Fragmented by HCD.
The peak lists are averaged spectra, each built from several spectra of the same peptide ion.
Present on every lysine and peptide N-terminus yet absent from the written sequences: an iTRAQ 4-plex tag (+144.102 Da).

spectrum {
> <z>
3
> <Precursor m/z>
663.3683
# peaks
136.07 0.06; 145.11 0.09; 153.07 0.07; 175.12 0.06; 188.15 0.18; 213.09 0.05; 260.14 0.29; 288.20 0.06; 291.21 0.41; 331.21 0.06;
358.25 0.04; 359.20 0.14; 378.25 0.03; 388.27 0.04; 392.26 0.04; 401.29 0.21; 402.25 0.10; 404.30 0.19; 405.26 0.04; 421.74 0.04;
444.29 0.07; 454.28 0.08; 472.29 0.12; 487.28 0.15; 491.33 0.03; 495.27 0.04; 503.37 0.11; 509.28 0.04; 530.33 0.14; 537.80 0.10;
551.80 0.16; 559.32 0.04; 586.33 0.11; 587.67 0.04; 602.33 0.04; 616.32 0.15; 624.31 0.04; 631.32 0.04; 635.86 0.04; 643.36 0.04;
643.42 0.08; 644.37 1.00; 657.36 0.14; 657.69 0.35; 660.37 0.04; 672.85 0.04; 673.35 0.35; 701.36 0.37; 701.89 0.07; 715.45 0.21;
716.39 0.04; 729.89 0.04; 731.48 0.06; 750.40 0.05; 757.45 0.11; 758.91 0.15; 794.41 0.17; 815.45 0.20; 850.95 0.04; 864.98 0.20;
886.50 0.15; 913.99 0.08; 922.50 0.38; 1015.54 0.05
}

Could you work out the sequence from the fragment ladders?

Given a precursor m/z of 663.3683 and a charge of 3+, the neutral mass equals 1987.083 Da.

The y ions, taken from the C-terminus, build up from water plus a proton (19.018):
y1 175.12: +156.10 = R
y2 288.20: +113.08 = L/I
y3 401.29: +113.09 = L/I
y4 530.33: +129.04 = E
y5 643.42: +113.09 = L/I
y6 757.45: +114.03 = N
y7 886.50: +129.05 = E
y8 1015.54: +129.04 = E
Step from the last y ion to MH+: 972.55 = a stretch that the mass alone does not identify

b ions read from the N-terminal end; the starting point is a proton (1.007):
b1 260.14: +259.13 = D with the terminal +144.10
b2 359.20: +99.06 = V
b3 472.29: +113.09 = L/I
b4 586.33: +114.04 = N
b5 701.36: +115.03 = D

Joining the ladders at b 701.36 and y 1015.54: 272.20 = K(+144.10)

The match is the peptide DVINDKEENIEILR. Its calculated mass is 1987.083 Da. Caveat: nothing in these steps tells L from I.

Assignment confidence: firm
Fragment assignments: 145.11 [whole tag], 175.12 [y1], 260.14 [b1], 288.20 [y2], 331.21 [a2], 359.20 [b2], 401.29 [y3], 402.25 [int(KE)], 444.29 [a3], 454.28 [b3-H2O], 472.29 [b3], 487.28 [b6++], 530.33 [y4], 551.80 [b7++], 586.33 [b4], 616.32 [b8++], 631.32 [int(NDKE)], 635.86 [y9-NH3++], 643.42 [y5], 644.37 [y9++], 657.36 [p-H2O+++], 657.69 [p-NH3+++], 673.35 [b9++], 701.36 [b5], 701.89 [y10++], 729.89 [b10++], 750.40 [y11-NH3++], 757.45 [y6], 758.91 [y11++], 794.41 [b11++], 815.45 [y12++], 850.95 [b12++], 864.98 [y13++], 886.50 [y7], 1015.54 [y8]